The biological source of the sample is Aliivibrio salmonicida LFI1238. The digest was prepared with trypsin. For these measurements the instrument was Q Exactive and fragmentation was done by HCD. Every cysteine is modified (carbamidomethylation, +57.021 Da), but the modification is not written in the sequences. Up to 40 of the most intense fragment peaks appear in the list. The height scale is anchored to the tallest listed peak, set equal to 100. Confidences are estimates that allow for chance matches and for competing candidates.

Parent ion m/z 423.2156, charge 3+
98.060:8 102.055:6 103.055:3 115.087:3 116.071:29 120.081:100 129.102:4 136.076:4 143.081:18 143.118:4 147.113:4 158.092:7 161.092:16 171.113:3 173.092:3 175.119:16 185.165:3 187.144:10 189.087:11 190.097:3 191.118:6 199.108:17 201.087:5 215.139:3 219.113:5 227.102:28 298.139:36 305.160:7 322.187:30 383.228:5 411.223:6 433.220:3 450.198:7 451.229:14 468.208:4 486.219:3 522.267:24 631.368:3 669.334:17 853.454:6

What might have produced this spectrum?
STPEAIFAEFR 0.99

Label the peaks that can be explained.
102.06 imm(E), 120.08 imm(F), 158.09 y1-17, 161.09 a2, 171.11 internal TP-28, 173.09 internal EA-28, 175.12 y1, 189.09 b2, 191.12 internal FA-28, 199.11 internal TP, 201.09 internal EA, 219.11 internal FA, 227.10 internal PE, 298.14 internal PEA, 305.16 y2-17, 322.19 y2, 411.22 internal PEAI, 433.22 y3-18, 451.23 y3, 468.21 b5-18, 486.22 b5, 522.27 y4, 669.33 y5, 853.45 y7

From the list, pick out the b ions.
b2 and b5.

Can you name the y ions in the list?
y1, y2, y3, y4, y5 and y7.